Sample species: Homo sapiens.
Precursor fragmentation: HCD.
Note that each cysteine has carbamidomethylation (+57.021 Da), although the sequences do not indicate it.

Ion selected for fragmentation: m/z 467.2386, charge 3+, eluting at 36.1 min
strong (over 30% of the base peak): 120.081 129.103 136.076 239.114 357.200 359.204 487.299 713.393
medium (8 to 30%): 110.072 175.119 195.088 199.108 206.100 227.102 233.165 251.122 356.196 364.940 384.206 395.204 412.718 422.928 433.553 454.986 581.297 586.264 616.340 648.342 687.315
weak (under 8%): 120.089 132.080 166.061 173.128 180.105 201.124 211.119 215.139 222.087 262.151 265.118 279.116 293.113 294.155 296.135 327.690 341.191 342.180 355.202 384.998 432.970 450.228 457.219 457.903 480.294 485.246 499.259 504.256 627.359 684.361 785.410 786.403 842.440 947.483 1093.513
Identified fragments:
imm H: 110.072
imm Y: 136.076
y1: 175.119
y3^2: 180.105
internal HG: 195.088
internal EP-CO: 199.108
a2: 211.119
internal EP: 227.102
b2: 239.114
y2: 262.151
internal YE-CO: 265.118
internal YE: 293.113
internal HGV: 294.155
b3: 296.135
y3-H2O: 341.191
y3-NH3: 342.180
y6^2: 357.200
y3: 359.204
b4: 395.204
y7-H2O^2: 412.718
y11^3: 433.553
internal HGVY: 457.219
y4: 487.299
y10^2: 581.297
y5: 616.340
b6: 687.315
y6: 713.393
y7: 842.440
Possible sequences:
  THGVYEPEKPSR (secure)
Formula: C61H94N18O20
Precursor mass error: +3.4 ppm
Explained intensity: 62%
Source protein: Fanconi anemia group M protein (FANCM, Q8IYD8)
Position in protein: 643-654
Taxon: Homo sapiens